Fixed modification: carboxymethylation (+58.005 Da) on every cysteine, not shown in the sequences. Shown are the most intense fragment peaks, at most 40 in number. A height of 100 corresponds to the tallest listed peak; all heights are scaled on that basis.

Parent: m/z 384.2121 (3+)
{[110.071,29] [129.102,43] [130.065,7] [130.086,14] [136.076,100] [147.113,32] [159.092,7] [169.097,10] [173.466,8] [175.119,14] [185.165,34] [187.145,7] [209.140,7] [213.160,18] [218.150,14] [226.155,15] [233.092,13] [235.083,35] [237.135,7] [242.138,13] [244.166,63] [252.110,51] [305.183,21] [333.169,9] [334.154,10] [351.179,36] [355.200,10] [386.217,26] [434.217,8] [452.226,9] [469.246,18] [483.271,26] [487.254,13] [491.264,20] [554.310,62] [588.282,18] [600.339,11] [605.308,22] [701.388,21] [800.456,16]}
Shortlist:
#1 VNHVTLS[+27.9949]QPK (prob. 90%)
PTMs: formylation on S7 | Elemental formula: C50H83N15O16 | Calculated mass: 1149.6142 Da | Cleavages seen: 6 of 9 | Protein: Beta-2-microglobulin (B2M, P61769) | Residues: 102-111 | Measured neutral mass: 1149.614 Da | Order not fixed by the main ion series: V1-H3, S7-Q8
Identified fragments:
110.071	imm. H
129.102	y1-18
130.086	y1-17
147.113	y1
226.155	y2-18
244.166	y2
333.169	b3-18
334.154	b3-17
351.179	b3
355.200	y3-17
452.226	NHVT internal
469.246	y4-18
487.254	y4
600.339	y5
701.388	y6
800.456	y7

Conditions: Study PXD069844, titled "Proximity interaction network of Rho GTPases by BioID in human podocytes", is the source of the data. Sample source (organism): Homo sapiens. Experimental condition: material: immortalized podocytes, streptavidin pulldown; treatment: BioID bait Rac1; genotype: nucleotide-free mutant. The protease used was trypsin. The mass spectrometer used for acquisition was Orbitrap Fusion.